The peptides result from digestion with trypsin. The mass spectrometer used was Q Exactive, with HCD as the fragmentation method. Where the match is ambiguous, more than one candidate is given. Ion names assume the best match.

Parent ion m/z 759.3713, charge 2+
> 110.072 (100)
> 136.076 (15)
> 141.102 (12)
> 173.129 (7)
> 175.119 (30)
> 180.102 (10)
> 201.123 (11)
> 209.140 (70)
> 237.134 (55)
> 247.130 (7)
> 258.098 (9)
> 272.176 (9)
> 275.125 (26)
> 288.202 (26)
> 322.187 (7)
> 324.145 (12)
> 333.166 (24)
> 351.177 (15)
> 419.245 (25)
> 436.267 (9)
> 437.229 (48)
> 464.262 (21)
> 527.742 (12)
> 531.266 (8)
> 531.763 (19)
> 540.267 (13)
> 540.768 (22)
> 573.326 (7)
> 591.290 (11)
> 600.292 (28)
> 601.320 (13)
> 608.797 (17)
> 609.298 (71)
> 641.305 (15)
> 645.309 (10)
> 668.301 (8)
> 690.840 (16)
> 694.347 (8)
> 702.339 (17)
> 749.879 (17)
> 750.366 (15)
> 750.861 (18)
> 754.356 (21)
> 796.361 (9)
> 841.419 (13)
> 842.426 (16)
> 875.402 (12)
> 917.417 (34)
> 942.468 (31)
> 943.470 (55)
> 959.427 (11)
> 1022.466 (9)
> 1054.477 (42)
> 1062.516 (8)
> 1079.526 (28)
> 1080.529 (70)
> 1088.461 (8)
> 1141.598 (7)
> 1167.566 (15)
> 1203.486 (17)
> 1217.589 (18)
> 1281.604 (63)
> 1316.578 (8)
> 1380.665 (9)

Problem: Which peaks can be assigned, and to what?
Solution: 175.119 is y1, 288.202 is y2, 419.245 is y3, 591.290 is y5, 754.356 is y6, 917.417 is y7, 1054.477 is y8, 527.742 is y8++, 1167.566 is y9, 1281.604 is y10, 641.305 is y10++, 1380.665 is y11, 690.840 is y11++, 237.134 is b2, 351.177 is b3, 464.262 is b4, 601.320 is b5, 333.166 is b3-H2O, 209.140 is a2, 436.267 is a4, 573.326 is a5, 750.366 is parent-H2O++, 750.861 is parent-NH3++, 110.072 is imm H, 136.076 is imm Y

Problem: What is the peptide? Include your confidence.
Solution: HVNLHYYGDMIR
Certainty: firm, 99%
Probable second peptide in the scan: VTIDEYQENYSR/2 at m/z 758.85, with 201.123 is b2, 668.301 is y5, 796.361 is y6, 959.427 is y7, 1088.461 is y8, 1203.486 is y9, 1316.578 is y10